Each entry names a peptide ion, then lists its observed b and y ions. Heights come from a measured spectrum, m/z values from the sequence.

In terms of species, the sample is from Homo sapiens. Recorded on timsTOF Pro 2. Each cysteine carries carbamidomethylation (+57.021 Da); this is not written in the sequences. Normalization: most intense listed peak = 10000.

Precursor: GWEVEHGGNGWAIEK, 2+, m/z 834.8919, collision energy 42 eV
244.108(10000) b2
852.363(9395) b8
601.262(9092) b5
738.321(8638) b6
373.151(8032) b3
931.463(4395) y9
1197.565(1666) y11

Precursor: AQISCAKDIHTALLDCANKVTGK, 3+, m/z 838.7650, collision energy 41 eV
761.906(10000) b14 2+
562.779(9390) b10 2+
705.364(8320) b13 2+
819.419(6489) b15 2+
991.975(6338) b18 2+
1222.125(5879) y22 2+
532.345(5728) y5
1056.022(5498) b19 2+
987.493(5269) b9
820.943(4885) y15 2+
1105.567(4656) y10
978.023(4504) y18 2+
648.822(4426) b12 2+
1390.736(3511) y13
1101.554(3435) y20 2+
992.483(3359) y9
874.409(3206) b8
613.303(2900) b11 2+
1289.688(2671) y12
1218.651(2520) y11
878.457(1908) y16 2+
1105.556(992) b20 2+
899.435(687) b16 2+

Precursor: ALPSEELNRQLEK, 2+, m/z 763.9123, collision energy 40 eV
369.213(10000) b4
276.155(8989) y2
1342.696(6406) y11
740.383(5112) b7
1158.611(4832) y9
900.526(4663) y7
498.256(4551) b5
389.239(4270) y3
673.399(3989) y5
1029.569(3652) y8
1138.585(3540) b10
517.298(3372) y4
787.442(3259) y6
627.298(2866) b6
1251.669(2642) b11
1010.527(2585) b9
1380.712(1461) b12
1245.643(1180) y10